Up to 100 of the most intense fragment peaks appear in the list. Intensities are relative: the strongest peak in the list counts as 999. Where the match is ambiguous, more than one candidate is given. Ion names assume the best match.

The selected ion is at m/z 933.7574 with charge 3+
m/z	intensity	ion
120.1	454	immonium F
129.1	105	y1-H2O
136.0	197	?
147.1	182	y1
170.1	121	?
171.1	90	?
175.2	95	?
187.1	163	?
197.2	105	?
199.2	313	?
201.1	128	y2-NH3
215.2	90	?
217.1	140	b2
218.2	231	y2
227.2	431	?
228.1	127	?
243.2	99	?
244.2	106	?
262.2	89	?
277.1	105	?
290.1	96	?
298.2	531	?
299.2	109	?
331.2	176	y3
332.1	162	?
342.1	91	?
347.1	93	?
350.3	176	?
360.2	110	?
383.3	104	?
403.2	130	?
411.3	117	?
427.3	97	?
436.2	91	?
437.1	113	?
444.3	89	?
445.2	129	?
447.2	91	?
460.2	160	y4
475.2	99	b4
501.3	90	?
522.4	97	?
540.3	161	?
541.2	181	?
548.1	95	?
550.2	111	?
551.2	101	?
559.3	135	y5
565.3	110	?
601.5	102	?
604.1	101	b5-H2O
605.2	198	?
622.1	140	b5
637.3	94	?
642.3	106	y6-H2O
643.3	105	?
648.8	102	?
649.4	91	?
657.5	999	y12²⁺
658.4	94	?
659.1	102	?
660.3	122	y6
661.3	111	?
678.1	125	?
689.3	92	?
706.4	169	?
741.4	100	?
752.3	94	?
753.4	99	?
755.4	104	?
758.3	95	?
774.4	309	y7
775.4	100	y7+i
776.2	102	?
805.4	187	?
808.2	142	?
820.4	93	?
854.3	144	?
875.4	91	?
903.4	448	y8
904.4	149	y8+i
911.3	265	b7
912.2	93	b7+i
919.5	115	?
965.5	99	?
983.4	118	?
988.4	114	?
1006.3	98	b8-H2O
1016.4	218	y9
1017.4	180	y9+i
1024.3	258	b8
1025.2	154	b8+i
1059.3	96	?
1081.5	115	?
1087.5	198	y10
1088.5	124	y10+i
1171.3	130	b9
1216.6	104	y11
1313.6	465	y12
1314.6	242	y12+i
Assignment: SEEEM(ox)C(cam)ELFSDIPEALENTVEIAK (high, 99%)
Modifications: oxidation on M5 and carbamidomethylation on C6 | Theoretical neutral mass: 2798.2514 Da | Precursor error: -0.4 ppm | Bonds covered: 18 of 23 | Precursor neutral mass: 2798.250 Da | Residues the ladder does not order: S1-E2, C6-E7, S10-I12

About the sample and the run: Sample: Salmonella phage SPN3US. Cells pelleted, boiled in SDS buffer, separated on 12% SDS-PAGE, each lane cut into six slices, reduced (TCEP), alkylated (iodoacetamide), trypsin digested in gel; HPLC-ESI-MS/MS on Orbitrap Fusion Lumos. Cleavage enzyme: trypsin. Note that the instrument was Orbitrap Fusion Lumos. Low-resolution MS/MS; allow 0.5 m/z on fragment masses.